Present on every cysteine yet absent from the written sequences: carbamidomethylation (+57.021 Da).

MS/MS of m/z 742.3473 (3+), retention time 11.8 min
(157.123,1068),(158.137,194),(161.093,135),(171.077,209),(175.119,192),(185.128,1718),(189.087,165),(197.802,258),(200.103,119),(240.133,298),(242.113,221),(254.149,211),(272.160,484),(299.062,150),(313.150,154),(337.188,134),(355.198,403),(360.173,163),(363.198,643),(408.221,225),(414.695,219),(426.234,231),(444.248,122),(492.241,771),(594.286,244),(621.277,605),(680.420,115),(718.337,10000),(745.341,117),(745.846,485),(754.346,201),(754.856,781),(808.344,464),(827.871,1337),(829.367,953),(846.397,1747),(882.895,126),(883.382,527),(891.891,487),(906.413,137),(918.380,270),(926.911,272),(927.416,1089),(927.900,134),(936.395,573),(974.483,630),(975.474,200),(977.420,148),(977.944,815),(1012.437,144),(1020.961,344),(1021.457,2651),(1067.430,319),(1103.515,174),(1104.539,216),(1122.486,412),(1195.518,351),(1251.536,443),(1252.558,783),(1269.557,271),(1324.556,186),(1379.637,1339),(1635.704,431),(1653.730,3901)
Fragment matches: 175.119 is y1+ | 363.198 is y3+ | 492.241 is y4+ | 621.277 is y5+ | 718.337 is y6+ | 846.397 is y7+ | 974.483 is y8+ | 1103.515 is y9+ | 1653.730 is y14+ | 926.911 is y16++ | 1020.961 is y18++ | 185.128 is b2+ | 272.160 is b3+ | 444.248 is b5+ | 1122.486 is b11+ | 1251.536 is b12+ | 1379.637 is b13+ | 754.346 is b14++ | 829.367 is y7-NH3+ | 414.695 is y7-H2O++ | 1324.556 is y11-NH3+ | 1635.704 is y14-H2O+ | 882.895 is y15-NH3++ | 1012.437 is y18-NH3++ | 254.149 is b3-H2O+ | 355.198 is b4-H2O+ | 426.234 is b5-H2O+ | 745.341 is b14-H2O++ | 745.846 is b14-NH3++ | 161.093 is ST-CO internal | 171.077 is ST-H2O internal | 189.087 is ST internal | 200.103 is AQ internal | 313.150 is QPS internal
Hits:
1. ALSTAQPSQSEEKQPEETSR, carrying a sodium ion in place of a proton (+21.982 Da) at an undetermined site (prob. 90%)
Protein: non-specific serine/threonine protein kinase (SMACR_02921, A0A8S8ZXD3); Taxon: Sordaria macrospora; Precursor neutral mass: 2224.020 Da

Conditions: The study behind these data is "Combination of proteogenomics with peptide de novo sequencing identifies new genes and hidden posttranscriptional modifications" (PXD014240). The sample material stems from Sordaria macrospora. Recorded for this sample: strain: R19027 (wild type); genotype: wild type; genome: PRJNA391581; material: mycelium; time: 7 days; medium: BMM liquid medium; method: trypsin digestion, pH 8. Digested with trypsin.